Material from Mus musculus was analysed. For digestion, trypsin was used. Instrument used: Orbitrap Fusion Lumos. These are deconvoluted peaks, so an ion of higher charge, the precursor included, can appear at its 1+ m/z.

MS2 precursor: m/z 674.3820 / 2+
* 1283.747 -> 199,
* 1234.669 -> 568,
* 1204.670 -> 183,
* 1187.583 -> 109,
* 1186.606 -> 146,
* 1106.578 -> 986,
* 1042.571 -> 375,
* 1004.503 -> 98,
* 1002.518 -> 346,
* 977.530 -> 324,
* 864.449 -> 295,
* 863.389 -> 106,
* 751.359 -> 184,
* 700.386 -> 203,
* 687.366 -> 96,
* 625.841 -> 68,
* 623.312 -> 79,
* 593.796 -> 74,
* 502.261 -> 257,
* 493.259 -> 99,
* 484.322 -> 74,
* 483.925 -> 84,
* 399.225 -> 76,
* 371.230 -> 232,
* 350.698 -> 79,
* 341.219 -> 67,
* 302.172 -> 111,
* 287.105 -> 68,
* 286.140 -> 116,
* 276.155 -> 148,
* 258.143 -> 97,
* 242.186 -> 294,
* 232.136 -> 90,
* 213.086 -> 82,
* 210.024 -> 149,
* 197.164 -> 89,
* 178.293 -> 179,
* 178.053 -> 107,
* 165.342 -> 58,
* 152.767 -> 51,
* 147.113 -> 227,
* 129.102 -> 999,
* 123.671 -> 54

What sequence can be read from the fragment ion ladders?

The precursor has m/z 674.3820 and charge 2+, which gives a neutral mass of 1346.749 Da.

y series read C-terminus first; origin at water plus a proton (19.018):
y1 147.113: +128.095 = K
y2 276.155: +129.042 = E
y? 623.312: +347.157 = a stretch of undetermined residues
y? 751.359: +128.047 = Q
y? 864.449: +113.090 = L/I
y? 977.530: +113.081 = L/I
y? 1106.578: +129.048 = E
y? 1234.669: +128.091 = K
From: last y ion; to: whole peptide (MH+); difference: 113.09 = L/I

b series, read from the N-terminus, starting from a proton (1.007):
b2 242.186: +241.179 = a gap that fits K + L/I (order open)
b3 371.230: +129.044 = E

What the steps support is LKELLQ<gap 347.157>EK; they leave the rest open. Each L may be isoleucine.

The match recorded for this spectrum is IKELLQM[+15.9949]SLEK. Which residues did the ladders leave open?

- M[+15.9949]SL: calculated 347.151, observed 347.157
The whole peptide comes to 1346.748 Da, against 1346.749 measured.

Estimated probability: 0.99
Fragment annotation: 129.102 y1-H2O; 147.113 y1; 242.186 b2; 258.143 y2-H2O; 276.155 y2; 371.230 b3; 623.312 y5; 687.366 y6-CH4SO; 751.359 y6; 864.449 y7; 977.530 y8; 1042.571 y9-CH4SO; 1106.578 y9; 1234.669 y10